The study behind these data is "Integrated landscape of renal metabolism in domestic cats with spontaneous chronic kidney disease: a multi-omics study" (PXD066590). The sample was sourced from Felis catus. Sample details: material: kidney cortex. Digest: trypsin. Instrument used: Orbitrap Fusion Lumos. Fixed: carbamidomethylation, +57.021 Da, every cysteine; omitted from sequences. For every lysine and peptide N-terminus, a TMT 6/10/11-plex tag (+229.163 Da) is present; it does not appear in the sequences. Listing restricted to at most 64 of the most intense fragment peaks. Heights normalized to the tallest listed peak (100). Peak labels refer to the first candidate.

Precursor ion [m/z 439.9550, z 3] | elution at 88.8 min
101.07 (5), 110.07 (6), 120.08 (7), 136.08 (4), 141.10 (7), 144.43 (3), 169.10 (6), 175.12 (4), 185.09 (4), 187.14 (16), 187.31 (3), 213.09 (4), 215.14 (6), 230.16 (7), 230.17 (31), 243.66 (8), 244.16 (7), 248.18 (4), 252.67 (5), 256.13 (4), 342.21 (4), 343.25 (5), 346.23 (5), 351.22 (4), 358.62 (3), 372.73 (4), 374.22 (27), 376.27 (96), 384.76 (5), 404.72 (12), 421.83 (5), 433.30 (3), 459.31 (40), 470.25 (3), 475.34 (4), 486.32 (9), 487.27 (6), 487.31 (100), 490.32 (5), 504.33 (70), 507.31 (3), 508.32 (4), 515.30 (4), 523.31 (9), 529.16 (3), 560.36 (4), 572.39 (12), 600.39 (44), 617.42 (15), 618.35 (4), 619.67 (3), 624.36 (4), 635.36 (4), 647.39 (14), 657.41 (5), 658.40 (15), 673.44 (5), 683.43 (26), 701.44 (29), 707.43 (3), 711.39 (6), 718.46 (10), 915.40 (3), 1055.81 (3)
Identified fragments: immonium Q (101.07), int IT-CO (187.14), int IT (215.14), cleaved tag (230.17), y2-NH3++ (244.16), y2++ (252.67), a2 (346.23), y4-NH3++ (351.22), b2 (374.22), y1 (376.27), a3 (459.31), y2-H2O (486.32), b3 (487.31), y2 (504.33), a4 (572.39), b4 (600.39), y3 (617.42), a5 (673.44), b5-H2O (683.43), b5 (701.44), y4 (718.46)
Putative peptide: GSLITLQK (very high)
Elemental formula: C54[13C]8H110N12[15N]2O16; Monoisotopic mass: 1316.8433 Da; Matched intensity: 72%; Source protein: Aspartate beta-hydroxylase (ASPH, A0ABI7WJA8); Species: Felis catus